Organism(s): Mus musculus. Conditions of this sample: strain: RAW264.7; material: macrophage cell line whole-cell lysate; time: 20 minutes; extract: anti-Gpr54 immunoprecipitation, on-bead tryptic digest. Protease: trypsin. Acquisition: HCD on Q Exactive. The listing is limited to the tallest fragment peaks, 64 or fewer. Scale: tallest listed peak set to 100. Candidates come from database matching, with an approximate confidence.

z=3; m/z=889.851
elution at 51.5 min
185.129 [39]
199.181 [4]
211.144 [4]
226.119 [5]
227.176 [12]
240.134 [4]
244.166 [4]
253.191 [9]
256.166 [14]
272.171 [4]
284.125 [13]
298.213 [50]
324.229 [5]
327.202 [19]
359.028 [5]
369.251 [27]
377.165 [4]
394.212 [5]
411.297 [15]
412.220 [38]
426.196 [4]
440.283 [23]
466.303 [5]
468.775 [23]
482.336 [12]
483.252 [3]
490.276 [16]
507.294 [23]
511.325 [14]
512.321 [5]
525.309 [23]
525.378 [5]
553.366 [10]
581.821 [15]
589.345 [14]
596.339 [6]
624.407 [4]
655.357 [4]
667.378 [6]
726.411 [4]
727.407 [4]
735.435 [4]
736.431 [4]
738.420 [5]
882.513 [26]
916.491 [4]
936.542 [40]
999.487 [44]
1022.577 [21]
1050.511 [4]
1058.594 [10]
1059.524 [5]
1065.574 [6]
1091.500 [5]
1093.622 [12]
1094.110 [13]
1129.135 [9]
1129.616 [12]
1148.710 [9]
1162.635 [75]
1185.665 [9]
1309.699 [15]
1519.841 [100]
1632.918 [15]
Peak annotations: y13 at 1519.841 | y10 at 1162.635 | b3 at 298.213 | y8 at 936.542 | b2 at 185.129 | PGEK internal at 412.220 | ILAA internal at 369.251 | y8^2+ at 468.775 | y18^2+ at 1022.577 | LAAA internal at 327.202 | y4 at 490.276 | b4 at 411.297 | y10^2+ at 581.821 | y14 at 1632.918 | y11 at 1309.699 | LAA internal at 256.166 | y5 at 589.345 | PGE internal at 284.125 | b5 at 482.336 | y20^2+ at 1093.622 | II internal at 227.176 | b6 at 553.366 | y21^2+ at 1129.135 | y22^2+ at 1185.665 | b12 at 1148.710 | y9 at 1065.574 | APG internal at 226.119 | LPL internal at 324.229 | a6 at 525.378 | LP internal at 211.144 | y11^2+ at 655.357 | y2 at 272.171 | y6 at 726.411 | II-28 internal at 199.181 | b7 at 624.407 | AAP internal at 240.134
Candidate: AIILAAAPGEKLPLFPEPLHVFAPR
Chance of being right: 99%
Alternative assignments: none in contention
Modifications: none
Intensity explained: 70%
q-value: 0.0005
Protein match: DNA (cytosine-5)-methyltransferase 1 (Dnmt1, P13864)
Observed mass: 2666.531 Da